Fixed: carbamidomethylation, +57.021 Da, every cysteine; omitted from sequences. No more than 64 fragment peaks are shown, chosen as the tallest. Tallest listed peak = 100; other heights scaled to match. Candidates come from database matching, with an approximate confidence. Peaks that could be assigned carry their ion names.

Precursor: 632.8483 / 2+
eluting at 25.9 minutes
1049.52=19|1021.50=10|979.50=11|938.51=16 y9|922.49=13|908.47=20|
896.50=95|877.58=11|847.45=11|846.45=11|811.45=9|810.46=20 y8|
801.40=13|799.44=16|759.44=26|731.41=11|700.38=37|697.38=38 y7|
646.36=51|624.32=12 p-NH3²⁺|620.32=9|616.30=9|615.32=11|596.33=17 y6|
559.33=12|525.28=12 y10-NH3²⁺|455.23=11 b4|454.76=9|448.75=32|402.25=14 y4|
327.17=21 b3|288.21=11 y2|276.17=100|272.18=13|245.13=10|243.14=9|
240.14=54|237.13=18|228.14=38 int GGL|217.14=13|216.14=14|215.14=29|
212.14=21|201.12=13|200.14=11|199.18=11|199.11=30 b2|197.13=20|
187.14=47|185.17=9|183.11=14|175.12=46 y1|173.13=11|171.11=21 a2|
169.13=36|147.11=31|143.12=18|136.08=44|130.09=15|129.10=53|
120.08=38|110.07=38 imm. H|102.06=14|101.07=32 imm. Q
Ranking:
* [Formyl]-GLQQITGHGGLR (confidence 65%)
* other (confidence 35%)

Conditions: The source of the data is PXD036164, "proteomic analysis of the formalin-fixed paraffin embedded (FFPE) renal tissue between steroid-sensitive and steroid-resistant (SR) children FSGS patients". Organism(s): Homo sapiens. Experimental condition: material: kidney biopsy, formalin-fixed paraffin-embedded; clinical group: focal segmental glomerulosclerosis (children). Enzyme used for proteolysis: trypsin. The instrument was Q Exactive HF, and the fragmentation method was HCD.